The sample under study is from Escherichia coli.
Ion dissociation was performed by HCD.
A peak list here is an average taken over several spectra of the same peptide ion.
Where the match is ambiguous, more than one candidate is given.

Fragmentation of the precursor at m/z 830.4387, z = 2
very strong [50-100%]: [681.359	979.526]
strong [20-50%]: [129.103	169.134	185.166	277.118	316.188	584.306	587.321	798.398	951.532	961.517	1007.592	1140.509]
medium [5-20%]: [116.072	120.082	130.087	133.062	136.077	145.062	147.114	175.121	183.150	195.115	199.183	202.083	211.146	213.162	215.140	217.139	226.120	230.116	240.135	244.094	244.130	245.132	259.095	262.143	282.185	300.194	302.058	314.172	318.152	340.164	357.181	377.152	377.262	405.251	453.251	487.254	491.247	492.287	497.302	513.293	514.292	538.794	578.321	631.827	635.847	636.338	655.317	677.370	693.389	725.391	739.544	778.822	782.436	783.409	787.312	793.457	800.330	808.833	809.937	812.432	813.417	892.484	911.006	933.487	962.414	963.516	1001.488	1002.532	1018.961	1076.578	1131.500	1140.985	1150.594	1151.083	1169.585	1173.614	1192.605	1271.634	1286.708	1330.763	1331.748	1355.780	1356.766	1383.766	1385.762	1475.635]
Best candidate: EEAPSLRPVPPPISGGG [near certain, 99%]
Modifications: none | Elemental formula: C73H118N20O24 | Share of listed intensity explained: 39% | Order not shown by the fragments: P4-R7, P8-V9, S14-G15
Fragment assignments: 133.06: y(2) | 277.12: y(4) | 487.25: y(6) | 584.31: y(7) | 681.36: y(8) | 1330.76: y(14) | 259.10: b(2) | 783.41: b(7) | 979.53: b(9) | 1076.58: b(10) | 538.79: b(10)²⁺ | 587.32: b(11)²⁺ | 635.85: b(12)²⁺ | 1383.77: b(13) | 961.52: b(9)-H2O | 578.32: b(11)-H2O²⁺ | 951.53: a(9) | 1355.78: a(13) | 202.08: int SGG | 405.25: int PPPI | 492.29: int PPPIS | 636.34: b(12)²⁺ iso1 | 1331.75: y(14) iso1 | 1356.77: a(13) iso1